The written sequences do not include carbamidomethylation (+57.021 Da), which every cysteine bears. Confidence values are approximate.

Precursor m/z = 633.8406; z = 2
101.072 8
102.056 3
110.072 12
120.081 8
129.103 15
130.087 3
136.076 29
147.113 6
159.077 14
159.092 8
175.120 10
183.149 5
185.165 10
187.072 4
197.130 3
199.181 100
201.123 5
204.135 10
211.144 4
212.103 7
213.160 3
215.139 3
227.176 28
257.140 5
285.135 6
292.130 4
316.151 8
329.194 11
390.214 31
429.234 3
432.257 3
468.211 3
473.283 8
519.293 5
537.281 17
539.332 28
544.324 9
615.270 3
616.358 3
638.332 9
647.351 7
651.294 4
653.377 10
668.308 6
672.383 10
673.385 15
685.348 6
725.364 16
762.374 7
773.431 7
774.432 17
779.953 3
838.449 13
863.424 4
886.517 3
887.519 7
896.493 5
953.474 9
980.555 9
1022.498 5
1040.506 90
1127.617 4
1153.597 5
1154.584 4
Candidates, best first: {"IISDLSTFWGK": "confident"}
Formula: C60H91N13O17; Calculated mass: 1265.6656 Da; Intensity explained: 54%; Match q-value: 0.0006; Protein's organism: Trypanosoma brucei; Residues the ladder does not order: none
Fragment matches: 120.081: imm. F; 129.103: y1-H2O; 130.087: y1-NH3; 147.113: y1; 159.092: imm. W; 199.181: a2; 201.123: int(IS); 204.135: y2; 227.176: b2; 316.151: int(ISD); 390.214: y3; 429.234: b4; 537.281: y4; 638.332: y5; 725.364: y6; 838.449: y7; 953.474: y8; 1022.498: y9-H2O; 1040.506: y9; 1153.597: y10

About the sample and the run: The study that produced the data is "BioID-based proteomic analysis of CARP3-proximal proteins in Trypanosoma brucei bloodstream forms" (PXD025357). The analysed material came from Trypanosoma brucei. The sample: material: cells; time: bloodstream form. Digest: trypsin. Measured on Q Exactive. Note that fragments of known charge are reported as if singly charged.